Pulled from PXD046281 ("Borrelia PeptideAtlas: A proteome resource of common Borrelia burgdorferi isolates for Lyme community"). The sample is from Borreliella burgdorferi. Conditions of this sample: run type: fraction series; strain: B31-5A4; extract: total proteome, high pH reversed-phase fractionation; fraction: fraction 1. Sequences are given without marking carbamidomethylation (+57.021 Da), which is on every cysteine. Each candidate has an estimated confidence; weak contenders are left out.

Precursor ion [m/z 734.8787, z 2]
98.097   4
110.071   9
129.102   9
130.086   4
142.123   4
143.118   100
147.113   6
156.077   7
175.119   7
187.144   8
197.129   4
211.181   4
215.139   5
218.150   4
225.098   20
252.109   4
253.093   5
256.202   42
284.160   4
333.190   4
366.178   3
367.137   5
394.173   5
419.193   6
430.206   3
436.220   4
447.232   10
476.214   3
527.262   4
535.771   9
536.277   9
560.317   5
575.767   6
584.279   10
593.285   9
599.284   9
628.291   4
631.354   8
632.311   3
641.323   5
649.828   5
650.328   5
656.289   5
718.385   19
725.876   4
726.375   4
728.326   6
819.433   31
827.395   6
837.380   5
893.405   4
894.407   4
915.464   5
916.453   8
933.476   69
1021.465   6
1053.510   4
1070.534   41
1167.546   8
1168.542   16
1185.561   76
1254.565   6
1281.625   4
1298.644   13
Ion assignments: none
Matches: unidentified